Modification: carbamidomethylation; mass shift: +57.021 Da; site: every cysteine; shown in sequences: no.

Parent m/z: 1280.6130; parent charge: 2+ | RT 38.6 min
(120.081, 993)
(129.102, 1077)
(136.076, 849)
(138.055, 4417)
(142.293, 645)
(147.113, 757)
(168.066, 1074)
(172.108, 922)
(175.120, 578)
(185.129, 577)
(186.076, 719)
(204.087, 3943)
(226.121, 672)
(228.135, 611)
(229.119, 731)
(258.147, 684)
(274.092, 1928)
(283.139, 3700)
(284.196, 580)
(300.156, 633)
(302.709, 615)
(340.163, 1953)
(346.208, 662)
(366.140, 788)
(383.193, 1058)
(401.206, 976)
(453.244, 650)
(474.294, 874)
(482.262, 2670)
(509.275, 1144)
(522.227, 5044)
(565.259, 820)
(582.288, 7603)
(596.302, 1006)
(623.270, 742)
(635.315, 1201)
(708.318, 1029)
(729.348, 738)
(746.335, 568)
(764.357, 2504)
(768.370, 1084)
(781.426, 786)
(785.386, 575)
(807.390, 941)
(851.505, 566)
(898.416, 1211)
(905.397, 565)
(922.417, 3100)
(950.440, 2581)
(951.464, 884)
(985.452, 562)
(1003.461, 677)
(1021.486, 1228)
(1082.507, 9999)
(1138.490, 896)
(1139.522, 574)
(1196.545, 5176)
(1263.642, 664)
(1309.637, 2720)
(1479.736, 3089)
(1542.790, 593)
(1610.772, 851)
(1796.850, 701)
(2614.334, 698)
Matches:
  [-17.0265]-QAPGQGLEWMGIINPSGGSTSYAQK (prob. 99%)
PTMs: cyclisation to pyroglutamate on the N-terminus; Intensity explained: 59%; Bonds covered: 15 of 24; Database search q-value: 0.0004; Taxon: Homo sapiens; Residues the ladder does not order: Q1-G6, G17-T20, A23-Q24
Fragment ions: y1-18 129.102; Imm-Y 136.076; y1 147.113; internal IN 228.135; y2-17 258.147; internal PGQ 283.139; internal GII 284.196; internal GLE 300.156; internal PGQG 340.163; y3 346.208; internal PGQGL 453.244; y4 509.275; b6 522.227; internal PGQGLE 582.288; y5 596.302; b7 635.315; b8-18 746.335; b8 764.357; y9 898.416; b9 950.440; y10 985.452; y11 1082.507; b11 1138.490; y12 1196.545; y13 1309.637; y15 1479.736; y16 1610.772; y17 1796.850

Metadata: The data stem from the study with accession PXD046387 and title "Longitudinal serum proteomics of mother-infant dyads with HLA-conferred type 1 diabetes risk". Derived from Homo sapiens. Experimental condition: material: serum; clinical group: HLA-conferred type 1 diabetes risk. The digestion used trypsin. Instrument: Q Exactive HF, HCD.